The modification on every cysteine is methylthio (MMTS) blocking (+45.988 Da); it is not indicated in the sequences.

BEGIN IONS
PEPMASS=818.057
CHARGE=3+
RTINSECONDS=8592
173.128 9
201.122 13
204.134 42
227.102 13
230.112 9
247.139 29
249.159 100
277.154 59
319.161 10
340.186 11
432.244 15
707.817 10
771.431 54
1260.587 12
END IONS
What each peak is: 204.13 (y2), 319.16 (y3), 432.24 (y4), 771.43 (y7), 277.15 (b2), 249.16 (a2), 227.10 (int PE), 340.19 (int PEI)
Matches:
#1 YLLEDDEWKNDIM[Oxidation]PEILDGK - 90%
Mods: oxidation on M13; Chemical formula: C109H166N24O38S; Share of listed intensity explained: 79%; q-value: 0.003; Source protein: Nucleolar GTP-binding protein 1 (NOG1, Q02892); Location: 420-439; Protein's organism: Saccharomyces cerevisiae; Observed mass: 2451.149 Da

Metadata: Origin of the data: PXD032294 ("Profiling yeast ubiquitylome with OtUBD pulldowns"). Species sampled: Saccharomyces cerevisiae. The proteins had been digested by trypsin. The mass spectrometer used for acquisition was Q Exactive.